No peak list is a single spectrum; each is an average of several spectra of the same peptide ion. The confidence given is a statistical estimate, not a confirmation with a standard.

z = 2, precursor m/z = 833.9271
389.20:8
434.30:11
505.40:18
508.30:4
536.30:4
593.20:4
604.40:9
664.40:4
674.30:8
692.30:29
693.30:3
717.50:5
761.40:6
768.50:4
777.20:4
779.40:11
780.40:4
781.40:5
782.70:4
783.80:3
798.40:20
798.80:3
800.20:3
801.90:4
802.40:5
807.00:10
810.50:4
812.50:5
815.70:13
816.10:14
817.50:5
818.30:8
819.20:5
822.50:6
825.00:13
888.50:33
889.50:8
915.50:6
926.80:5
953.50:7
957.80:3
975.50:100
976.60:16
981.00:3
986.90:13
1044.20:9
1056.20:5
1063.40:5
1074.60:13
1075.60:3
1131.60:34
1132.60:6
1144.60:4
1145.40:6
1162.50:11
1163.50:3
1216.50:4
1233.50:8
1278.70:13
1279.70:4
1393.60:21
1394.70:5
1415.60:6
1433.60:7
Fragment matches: 434.30 [y4]; 505.40 [y5 +A]; 604.40 [y6 +V]; 717.50 [y7 +L]; 888.50 [y9 +GN]; 975.50 [y10 +S]; 1074.60 [y11 +V]; 1131.60 [y12 +G]; 1278.70 [y13 +F]; 1393.60 [y14 +D]; 389.20 [b3 +LC[Carbamidomethyl]D]; 536.30 [b4 +F]; 593.20 [b5 +G]; 692.30 [b6 +V]; 779.40 [b7 +S]; 1063.40 [b10 +GNL]; 1162.50 [b11 +V]; 1233.50 [b12 +A]; 1433.60 [b14 +SI]; 674.30 [b6-H2O]; 761.40 [b7-H2O]; 818.30 [b8-H2O]; 1144.60 [b11-H2O]; 1216.50 [b12-NH3]; 1415.60 [b14-H2O]; 508.30 [a4]; 664.40 [a6]; 825.00 [precursor-H2O²⁺]; 693.30 [b6 M+1]; 780.40 [b7 M+1]; 889.50 [y9 M+1]; 976.60 [y10 M+1]; 1075.60 [y11 M+1]; 1132.60 [y12 M+1]; 1163.50 [b11 M+1]; 1279.70 [y13 M+1]; 1394.70 [y14 M+1]
Shortlist:
- LC[Carbamidomethyl]DFGVSGNLVASISK [0.99]
Calculated monoisotopic mass: 1665.8396 Da
Matched intensity: 72%
Protein's organism: Schizosaccharomyces pombe
Residues the ladder does not order: L1-C2, G8-N9, S13-I14, S15-K16

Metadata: This sample is of Schizosaccharomyces pombe origin. Fragmentation was carried out by CID. Fragment masses are of low resolution, good to about 0.5 m/z.